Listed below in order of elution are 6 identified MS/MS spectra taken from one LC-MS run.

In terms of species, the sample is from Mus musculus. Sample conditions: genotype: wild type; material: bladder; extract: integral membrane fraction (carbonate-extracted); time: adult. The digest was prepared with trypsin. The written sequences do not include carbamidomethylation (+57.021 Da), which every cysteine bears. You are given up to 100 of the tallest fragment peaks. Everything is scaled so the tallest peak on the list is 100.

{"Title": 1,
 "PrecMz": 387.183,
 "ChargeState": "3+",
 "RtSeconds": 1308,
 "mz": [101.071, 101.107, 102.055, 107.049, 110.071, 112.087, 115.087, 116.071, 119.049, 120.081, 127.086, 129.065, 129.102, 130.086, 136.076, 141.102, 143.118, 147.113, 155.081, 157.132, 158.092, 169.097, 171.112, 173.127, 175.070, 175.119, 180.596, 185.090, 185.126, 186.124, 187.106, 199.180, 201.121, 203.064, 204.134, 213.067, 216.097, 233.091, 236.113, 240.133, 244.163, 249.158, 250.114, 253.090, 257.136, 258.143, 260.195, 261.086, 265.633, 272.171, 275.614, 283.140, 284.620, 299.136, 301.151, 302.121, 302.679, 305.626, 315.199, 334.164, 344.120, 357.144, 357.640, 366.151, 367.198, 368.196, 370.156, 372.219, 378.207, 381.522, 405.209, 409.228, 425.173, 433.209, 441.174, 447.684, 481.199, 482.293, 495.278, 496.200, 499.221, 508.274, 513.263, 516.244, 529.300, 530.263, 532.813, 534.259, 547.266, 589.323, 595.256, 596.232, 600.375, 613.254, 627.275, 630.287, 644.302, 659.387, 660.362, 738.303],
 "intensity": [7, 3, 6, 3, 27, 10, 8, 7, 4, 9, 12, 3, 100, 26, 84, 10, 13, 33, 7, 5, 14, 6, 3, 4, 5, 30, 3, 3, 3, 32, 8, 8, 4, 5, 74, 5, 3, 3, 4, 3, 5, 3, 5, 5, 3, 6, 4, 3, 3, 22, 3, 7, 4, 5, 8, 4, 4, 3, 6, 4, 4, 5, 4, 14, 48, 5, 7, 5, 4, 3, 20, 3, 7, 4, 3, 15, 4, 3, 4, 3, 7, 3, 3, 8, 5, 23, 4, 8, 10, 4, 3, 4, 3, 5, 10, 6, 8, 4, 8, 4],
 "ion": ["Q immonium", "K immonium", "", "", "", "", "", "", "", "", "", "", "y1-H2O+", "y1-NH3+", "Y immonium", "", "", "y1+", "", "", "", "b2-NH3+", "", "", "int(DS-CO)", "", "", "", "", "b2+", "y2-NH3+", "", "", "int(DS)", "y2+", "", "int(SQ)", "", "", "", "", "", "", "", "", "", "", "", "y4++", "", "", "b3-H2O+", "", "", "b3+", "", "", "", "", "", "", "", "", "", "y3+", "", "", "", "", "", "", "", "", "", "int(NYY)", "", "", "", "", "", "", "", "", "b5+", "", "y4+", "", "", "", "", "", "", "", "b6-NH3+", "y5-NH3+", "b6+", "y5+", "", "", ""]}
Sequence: GKDSQNYYGK [confident, 99%]
Source protein: Choline transporter-like protein 2 (Slc44a2, Q8BY89)
Neutral mass: 1158.527 Da

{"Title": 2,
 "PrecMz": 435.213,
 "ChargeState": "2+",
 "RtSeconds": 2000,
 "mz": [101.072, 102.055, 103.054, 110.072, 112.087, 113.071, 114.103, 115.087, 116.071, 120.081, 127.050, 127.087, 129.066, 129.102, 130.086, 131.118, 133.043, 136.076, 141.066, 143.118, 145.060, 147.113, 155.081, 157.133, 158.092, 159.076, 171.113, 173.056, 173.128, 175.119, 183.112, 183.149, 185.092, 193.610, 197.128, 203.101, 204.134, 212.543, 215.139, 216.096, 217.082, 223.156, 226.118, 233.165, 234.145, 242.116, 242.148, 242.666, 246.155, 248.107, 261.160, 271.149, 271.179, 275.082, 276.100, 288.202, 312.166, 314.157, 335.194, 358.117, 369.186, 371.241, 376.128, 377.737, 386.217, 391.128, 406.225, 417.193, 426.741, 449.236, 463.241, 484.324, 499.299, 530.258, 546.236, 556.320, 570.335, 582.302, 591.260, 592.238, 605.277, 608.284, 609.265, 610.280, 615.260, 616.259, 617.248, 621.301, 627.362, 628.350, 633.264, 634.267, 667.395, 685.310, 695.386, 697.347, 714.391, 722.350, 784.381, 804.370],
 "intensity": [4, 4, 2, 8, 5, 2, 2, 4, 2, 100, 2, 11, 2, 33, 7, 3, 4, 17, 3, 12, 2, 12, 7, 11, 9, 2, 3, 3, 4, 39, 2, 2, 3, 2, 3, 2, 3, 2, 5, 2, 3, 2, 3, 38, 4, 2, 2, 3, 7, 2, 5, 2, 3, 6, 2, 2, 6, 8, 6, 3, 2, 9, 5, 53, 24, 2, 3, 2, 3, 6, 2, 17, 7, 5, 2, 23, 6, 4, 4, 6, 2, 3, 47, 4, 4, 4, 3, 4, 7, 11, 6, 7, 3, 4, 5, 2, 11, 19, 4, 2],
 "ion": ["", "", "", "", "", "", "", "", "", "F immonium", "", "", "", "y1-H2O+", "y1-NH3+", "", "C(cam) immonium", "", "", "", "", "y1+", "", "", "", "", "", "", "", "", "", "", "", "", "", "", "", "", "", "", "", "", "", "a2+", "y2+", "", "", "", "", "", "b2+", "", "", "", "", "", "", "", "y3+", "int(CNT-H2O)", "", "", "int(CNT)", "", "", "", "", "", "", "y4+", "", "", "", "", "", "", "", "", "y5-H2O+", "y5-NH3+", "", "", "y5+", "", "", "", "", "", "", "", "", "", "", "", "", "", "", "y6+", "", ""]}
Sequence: FLCNTSK [confident, 99%]
Source protein: Phosphatidylglycerophosphatase and protein-tyrosine phosphatase 1 (Ptpmt1, Q66GT5)
Neutral mass: 868.411 Da

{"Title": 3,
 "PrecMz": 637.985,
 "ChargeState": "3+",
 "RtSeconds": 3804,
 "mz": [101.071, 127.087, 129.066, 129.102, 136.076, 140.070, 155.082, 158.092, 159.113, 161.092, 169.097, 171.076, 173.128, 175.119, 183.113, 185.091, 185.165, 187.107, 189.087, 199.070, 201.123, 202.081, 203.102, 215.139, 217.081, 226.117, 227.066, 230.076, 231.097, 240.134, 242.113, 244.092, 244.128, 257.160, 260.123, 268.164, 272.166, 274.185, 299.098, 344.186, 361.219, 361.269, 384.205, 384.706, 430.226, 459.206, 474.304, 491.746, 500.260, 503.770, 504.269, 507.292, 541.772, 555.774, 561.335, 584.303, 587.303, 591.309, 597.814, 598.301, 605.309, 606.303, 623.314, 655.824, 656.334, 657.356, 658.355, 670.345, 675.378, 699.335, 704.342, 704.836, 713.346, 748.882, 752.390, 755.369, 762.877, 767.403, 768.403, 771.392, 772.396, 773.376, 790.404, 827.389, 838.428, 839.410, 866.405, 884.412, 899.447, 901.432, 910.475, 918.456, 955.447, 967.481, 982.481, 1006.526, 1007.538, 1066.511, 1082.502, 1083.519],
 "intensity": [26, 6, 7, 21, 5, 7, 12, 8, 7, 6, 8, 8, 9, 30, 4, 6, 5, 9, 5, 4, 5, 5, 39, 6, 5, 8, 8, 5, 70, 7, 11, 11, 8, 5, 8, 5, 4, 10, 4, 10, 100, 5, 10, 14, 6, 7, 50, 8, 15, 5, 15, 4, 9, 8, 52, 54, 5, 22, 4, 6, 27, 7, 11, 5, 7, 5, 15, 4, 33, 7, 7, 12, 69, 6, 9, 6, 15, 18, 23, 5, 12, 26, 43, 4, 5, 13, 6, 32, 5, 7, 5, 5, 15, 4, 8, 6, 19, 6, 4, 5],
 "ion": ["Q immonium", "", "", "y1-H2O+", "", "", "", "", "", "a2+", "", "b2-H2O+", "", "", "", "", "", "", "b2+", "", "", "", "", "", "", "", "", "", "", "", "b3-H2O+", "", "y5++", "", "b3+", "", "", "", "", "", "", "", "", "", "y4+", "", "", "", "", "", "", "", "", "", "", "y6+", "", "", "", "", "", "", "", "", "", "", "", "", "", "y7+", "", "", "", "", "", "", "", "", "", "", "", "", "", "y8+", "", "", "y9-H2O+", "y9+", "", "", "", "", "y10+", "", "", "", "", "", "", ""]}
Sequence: TSAITLGNAQAGQDPGPGEK [probable, 90%]
Source protein: Ras-related protein Rab-25 (Rab25, Q9WTL2)
Neutral mass: 1910.933 Da
Likely also present: GPLPAAPPTAPER [z=2] - b2+ 155.082, y1+ 175.119, b3+ 268.164, b6+ 507.292, y7+ 767.403, y10+ 1006.526

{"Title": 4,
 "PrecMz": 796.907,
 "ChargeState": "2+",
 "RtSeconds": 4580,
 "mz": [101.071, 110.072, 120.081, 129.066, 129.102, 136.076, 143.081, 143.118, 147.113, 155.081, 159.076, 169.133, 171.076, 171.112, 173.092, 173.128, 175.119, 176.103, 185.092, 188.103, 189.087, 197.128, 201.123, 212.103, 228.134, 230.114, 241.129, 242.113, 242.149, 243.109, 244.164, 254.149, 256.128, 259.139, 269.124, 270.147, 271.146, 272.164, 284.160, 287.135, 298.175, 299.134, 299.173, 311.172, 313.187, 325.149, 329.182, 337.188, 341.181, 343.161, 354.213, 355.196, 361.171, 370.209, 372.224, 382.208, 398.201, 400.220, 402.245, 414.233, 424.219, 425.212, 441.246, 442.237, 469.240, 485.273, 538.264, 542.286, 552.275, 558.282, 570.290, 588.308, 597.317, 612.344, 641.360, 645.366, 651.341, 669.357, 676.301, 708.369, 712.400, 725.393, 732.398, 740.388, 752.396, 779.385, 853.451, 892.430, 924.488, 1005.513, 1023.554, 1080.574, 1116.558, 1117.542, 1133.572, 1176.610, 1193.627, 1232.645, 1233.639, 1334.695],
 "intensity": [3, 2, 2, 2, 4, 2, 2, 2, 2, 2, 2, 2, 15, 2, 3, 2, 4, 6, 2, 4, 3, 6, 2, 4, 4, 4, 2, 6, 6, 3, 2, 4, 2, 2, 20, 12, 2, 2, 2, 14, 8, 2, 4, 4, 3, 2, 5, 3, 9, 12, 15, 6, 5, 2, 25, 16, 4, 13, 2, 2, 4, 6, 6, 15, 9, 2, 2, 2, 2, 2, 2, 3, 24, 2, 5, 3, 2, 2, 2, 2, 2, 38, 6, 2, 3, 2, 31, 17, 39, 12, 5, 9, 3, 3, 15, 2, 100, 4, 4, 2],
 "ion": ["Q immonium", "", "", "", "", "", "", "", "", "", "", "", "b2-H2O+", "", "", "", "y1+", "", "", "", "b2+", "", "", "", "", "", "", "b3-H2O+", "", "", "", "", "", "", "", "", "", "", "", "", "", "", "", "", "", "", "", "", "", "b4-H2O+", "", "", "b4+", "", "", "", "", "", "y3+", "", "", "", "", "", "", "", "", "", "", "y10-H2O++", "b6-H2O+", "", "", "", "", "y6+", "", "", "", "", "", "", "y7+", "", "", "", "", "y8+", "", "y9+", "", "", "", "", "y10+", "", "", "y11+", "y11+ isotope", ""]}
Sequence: STATVQICSGSVNLR [confident, 99%]
Source protein: Protein odr-4 homolog (Odr4, Q4PJX1)
Neutral mass: 1591.799 Da

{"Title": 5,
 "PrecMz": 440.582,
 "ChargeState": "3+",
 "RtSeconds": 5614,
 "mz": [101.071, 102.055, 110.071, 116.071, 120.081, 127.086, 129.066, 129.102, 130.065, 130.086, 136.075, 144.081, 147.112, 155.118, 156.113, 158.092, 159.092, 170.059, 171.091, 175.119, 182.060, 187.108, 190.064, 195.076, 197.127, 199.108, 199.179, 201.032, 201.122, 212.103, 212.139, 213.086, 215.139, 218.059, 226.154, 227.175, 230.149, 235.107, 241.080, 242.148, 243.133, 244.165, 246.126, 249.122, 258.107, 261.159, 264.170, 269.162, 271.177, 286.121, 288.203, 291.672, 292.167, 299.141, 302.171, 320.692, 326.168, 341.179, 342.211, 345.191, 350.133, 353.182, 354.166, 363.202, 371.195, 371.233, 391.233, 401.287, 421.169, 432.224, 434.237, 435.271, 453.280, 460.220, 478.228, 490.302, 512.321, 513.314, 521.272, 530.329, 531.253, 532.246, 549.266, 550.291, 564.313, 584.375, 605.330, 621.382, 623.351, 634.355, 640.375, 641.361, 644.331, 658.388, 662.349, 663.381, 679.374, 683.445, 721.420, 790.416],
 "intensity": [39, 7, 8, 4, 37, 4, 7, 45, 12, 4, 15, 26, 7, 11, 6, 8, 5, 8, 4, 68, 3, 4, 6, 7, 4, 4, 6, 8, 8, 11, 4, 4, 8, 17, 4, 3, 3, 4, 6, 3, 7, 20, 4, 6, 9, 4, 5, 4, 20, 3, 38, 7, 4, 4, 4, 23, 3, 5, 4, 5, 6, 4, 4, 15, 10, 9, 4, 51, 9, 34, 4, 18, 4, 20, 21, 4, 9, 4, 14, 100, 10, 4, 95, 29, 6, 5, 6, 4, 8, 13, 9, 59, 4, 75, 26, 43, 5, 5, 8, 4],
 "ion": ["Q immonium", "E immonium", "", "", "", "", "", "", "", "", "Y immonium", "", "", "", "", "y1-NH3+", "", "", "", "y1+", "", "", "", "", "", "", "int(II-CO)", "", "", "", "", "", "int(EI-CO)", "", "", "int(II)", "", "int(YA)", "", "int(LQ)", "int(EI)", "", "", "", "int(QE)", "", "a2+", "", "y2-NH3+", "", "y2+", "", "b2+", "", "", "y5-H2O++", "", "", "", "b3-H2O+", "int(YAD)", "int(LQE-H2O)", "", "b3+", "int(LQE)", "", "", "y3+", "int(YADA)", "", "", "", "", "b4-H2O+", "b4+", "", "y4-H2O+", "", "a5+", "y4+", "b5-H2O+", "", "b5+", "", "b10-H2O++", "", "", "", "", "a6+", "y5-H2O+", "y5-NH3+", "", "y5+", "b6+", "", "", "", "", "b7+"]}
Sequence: KYADALQEIIR [confident, 99%]
Source protein: Sulfide:quinone oxidoreductase, mitochondrial (Sqor, Q9R112)
Neutral mass: 1318.724 Da

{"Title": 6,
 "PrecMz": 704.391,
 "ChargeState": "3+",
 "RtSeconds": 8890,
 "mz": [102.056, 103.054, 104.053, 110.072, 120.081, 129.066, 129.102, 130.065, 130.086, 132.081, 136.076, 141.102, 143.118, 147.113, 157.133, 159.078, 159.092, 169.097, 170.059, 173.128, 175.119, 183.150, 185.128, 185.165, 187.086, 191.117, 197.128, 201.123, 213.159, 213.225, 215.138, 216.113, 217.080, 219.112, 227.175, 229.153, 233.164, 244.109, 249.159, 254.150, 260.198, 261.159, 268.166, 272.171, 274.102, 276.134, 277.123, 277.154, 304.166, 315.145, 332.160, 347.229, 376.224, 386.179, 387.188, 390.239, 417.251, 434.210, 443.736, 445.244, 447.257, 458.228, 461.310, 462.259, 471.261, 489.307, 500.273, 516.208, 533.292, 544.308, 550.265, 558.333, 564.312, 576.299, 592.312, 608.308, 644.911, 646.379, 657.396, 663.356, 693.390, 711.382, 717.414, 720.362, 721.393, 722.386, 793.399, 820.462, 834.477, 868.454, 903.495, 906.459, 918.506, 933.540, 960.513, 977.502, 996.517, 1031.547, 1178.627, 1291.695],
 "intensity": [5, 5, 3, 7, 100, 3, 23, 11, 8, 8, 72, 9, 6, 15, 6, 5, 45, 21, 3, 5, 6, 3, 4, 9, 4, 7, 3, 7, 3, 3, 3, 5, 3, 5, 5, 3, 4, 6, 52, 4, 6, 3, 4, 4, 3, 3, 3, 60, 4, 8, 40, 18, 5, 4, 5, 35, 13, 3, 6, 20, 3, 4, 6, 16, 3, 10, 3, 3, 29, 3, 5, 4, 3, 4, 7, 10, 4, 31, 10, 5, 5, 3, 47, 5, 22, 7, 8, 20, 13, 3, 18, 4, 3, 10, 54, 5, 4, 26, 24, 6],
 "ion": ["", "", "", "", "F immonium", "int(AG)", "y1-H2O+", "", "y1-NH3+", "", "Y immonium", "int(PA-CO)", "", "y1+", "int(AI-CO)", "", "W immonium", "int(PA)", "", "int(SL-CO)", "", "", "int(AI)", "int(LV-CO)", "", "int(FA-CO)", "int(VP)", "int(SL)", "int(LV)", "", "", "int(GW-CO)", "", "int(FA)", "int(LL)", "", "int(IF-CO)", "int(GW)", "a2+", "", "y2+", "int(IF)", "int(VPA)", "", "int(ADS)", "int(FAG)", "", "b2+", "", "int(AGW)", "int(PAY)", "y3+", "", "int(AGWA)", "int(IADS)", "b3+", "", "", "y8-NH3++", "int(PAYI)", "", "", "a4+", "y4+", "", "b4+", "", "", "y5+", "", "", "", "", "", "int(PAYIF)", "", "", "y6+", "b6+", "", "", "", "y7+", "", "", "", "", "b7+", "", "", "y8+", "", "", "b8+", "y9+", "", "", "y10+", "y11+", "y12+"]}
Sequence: YLLVPAYIFAGWAIADSLK [confident, 99%]
Neutral mass: 2110.151 Da